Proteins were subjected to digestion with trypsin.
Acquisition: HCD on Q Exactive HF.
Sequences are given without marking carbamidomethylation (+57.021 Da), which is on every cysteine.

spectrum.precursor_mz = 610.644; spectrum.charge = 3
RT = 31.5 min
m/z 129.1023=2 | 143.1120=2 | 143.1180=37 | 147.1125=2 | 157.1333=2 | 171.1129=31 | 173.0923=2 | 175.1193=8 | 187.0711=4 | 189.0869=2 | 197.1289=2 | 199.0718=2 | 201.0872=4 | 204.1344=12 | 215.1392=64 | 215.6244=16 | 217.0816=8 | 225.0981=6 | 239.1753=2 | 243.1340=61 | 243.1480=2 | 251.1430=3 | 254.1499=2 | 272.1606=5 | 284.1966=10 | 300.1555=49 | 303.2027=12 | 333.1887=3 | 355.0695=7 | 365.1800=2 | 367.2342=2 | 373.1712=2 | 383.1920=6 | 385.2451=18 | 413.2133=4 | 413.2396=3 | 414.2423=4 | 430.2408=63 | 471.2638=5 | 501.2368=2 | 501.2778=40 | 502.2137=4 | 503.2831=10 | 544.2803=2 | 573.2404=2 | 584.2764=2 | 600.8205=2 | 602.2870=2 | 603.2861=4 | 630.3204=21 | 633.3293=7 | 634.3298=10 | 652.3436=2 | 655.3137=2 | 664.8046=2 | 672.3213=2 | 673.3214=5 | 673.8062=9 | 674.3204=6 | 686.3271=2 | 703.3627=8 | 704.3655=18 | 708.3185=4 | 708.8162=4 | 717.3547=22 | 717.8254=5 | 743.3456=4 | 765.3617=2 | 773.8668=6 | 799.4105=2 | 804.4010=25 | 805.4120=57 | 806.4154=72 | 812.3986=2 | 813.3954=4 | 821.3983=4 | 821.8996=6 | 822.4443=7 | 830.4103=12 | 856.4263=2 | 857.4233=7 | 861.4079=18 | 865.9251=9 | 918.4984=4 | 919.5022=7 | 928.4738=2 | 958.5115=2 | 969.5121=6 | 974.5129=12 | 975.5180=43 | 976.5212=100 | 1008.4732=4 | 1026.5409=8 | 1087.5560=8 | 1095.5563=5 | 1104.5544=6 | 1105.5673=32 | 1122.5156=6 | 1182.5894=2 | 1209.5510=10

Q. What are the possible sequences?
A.
1. VALLSHSNFGSSEAPSAR, firm, 99%

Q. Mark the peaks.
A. 430.2408 (y_4+); 501.2778 (y_5+); 143.1180 (a_2+); 171.1129 (b_2+); 717.3547 (y_7+); 630.3204 (y_6+); 861.4079 (y_9+); 385.2451 (internal ALLS); 215.6244 (y_4++); 830.4103 (y_16++); 284.1966 (b_3+); 1209.5510 (y_12+); 865.9251 (y_17++); 673.8062 (y_13++); 1026.5409 (b_10+); 175.1193 (y_1+); 822.4443 (b_8+); 773.8668 (y_15++); 1122.5156 (y_11+); 969.5121 (b_9+); 821.8996 (y_16-NH3++); 1095.5563 (b_11-H2O+); 821.3983 (y_16-H2O++); 1008.4732 (y_10+); 708.8162 (y_14-NH3++); 413.2133 (y_4-NH3+); 708.3185 (y_14-H2O++); 251.1430 (y_5++); 333.1887 (y_3+); 1182.5894 (b_12-H2O+); 664.8046 (y_13-H2O++)

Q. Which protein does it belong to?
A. Malic enzyme (NAD-binding) (maeA, Q0K6Z3), residues 645 to 662.